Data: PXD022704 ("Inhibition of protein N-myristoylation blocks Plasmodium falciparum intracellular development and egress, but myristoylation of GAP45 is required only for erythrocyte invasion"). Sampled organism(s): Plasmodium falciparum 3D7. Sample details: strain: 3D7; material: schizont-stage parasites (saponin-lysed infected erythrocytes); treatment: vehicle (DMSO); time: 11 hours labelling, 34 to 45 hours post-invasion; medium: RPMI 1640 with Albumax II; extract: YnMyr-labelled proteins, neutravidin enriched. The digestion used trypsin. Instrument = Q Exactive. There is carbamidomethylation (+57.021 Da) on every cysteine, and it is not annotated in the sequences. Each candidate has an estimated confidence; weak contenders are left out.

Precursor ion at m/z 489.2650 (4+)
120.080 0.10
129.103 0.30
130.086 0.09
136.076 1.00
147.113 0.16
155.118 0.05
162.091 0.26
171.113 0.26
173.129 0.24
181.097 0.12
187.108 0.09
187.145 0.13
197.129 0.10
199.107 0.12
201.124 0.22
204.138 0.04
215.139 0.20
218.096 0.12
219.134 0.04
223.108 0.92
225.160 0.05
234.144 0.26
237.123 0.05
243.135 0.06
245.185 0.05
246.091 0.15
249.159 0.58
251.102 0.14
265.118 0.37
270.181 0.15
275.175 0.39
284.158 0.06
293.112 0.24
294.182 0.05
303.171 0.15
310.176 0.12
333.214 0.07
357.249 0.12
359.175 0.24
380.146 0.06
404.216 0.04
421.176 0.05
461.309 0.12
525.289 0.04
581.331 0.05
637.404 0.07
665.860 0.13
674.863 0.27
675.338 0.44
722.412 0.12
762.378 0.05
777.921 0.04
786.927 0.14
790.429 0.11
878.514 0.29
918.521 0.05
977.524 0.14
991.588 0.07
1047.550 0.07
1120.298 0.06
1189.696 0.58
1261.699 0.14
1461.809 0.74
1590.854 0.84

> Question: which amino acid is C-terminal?
The residue is lysine (K).

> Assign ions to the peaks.
mz,ion
147.113,y(1) +K
234.144,y(2) +S
333.214,y(3) +V
461.309,y(4) +K
790.429,y(7) +DVD
918.521,y(8) +K
1047.550,y(9) +E
1261.699,y(11) +TL
674.863,y(12)^2+ +S
1461.809,y(13) +I
1590.854,y(14) +E
201.124,b(2) +LS
129.103,y(1)-H2O
130.086,y(1)-NH3
665.860,y(12)-H2O^2+
722.412,y(13)-H2O^2+
786.927,y(14)-H2O^2+
675.338,b(6)-H2O
173.129,a(2)
977.524,precursor^2+
187.108,internal VS
187.145,internal TL-CO
197.129,internal TL-H2O
215.139,internal TL
223.108,internal SY-CO
243.135,internal EI
251.102,internal SY
265.118,internal YE-CO
293.112,internal YE
380.146,internal SYE
136.076,immonium Y

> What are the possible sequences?
LSYEISTLEKDVDKVSK (confident, 99%)

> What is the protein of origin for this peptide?
Heat shock protein 101 (PF3D7_1116800, Q8IIJ8), residues 451 to 467.

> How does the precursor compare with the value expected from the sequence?
Using the theoretical m/z of 489.2649, one obtains an error of +0.1 ppm.

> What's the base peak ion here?
Ion immonium Y is the peak at m/z 136.076: the immonium ion of tyrosine.

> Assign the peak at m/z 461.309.
m/z 461.309 represents y(4), namely the last 4 residues (KVSK), charge 1+.